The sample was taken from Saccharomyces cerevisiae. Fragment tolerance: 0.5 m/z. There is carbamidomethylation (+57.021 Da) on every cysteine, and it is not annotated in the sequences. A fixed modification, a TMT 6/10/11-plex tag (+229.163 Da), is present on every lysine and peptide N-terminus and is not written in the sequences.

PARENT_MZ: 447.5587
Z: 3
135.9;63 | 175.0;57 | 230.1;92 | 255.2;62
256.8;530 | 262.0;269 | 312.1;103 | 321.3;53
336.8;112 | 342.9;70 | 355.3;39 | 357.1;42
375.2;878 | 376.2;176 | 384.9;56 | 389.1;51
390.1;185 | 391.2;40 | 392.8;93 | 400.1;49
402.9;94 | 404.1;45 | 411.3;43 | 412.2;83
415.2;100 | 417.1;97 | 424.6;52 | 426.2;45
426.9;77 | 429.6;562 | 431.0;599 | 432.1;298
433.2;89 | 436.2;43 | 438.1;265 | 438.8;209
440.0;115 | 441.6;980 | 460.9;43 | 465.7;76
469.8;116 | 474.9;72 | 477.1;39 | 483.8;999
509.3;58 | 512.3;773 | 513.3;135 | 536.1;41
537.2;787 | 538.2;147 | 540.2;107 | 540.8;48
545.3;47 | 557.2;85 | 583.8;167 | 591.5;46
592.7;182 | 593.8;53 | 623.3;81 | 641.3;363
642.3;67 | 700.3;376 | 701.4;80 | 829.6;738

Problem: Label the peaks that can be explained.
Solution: 262.0 (y(2)) | 375.2 (y(3)) | 512.3 (y(4)) | 256.8 (y(4)++) | 641.3 (y(5)) | 321.3 (y(5)++) | 402.9 (y(6)++) | 390.1 (b(1)) | 537.2 (b(2)) | 700.3 (b(3)) | 415.2 (b(4)++) | 483.8 (b(5)++) | 540.2 (b(6)++) | 583.8 (b(7)++) | 623.3 (y(5)-H2O) | 509.3 (a(2)) | 441.6 (precursor-H2O+++) | 376.2 (y(3) isotope) | 391.2 (b(1) isotope) | 513.3 (y(4) isotope) | 538.2 (b(2) isotope) | 642.3 (y(5) isotope) | 701.4 (b(3) isotope)

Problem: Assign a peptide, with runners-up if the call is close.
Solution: CFYEHLSR
Assignment confidence: 0.99
Competing matches: -

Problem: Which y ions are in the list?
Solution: y2, y3, y4, y5 and y6.

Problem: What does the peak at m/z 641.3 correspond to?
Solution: The peak at m/z 641.3 is assigned to y(5), which represents the last 5 residues (EHLSR), charge 1+.